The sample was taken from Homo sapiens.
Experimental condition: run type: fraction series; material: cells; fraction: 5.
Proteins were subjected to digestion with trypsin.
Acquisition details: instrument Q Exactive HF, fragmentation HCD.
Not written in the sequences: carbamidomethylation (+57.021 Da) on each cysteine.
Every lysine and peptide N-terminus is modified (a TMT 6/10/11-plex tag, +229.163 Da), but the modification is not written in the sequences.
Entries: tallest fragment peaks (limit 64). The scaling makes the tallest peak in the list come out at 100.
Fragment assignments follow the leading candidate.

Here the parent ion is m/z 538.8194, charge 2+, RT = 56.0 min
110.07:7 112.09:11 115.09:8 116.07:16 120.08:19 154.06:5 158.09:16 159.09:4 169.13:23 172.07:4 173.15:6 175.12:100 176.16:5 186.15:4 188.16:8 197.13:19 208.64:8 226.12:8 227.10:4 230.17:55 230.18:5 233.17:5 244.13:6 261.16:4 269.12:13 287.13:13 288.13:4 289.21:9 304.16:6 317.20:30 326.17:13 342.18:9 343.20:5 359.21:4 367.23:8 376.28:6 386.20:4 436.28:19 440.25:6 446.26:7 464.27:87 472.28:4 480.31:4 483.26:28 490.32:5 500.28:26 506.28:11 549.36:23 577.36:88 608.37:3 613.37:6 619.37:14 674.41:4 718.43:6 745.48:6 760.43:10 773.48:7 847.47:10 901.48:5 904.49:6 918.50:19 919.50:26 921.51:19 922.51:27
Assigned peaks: imm(R-NH3) 112.09, imm(F) 120.08, y1-NH3+ 158.09, internal PV-CO 169.13, y1+ 175.12, internal PV 197.13, tag ion 230.17, internal FI-CO 233.17, internal FI 261.16, y2-NH3+ 287.13, a1+ 289.21, y2+ 304.16, b1+ 317.20, internal PVE 326.17, y3-NH3+ 386.20, a2+ 436.28, b2-H2O+ 446.26, b2+ 464.27, y4-NH3+ 483.26, y4+ 500.28, a3+ 549.36, b3+ 577.36, y5+ 613.37, b4+ 674.41, a5+ 745.48, y6+ 760.43, b5+ 773.48
ID: SFIPVER - confident
Modifications: only the fixed ones
Molecular formula: C47[13C]4H82N11[15N]O13
Matched intensity: 67%
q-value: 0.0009
Order not shown by the fragments: none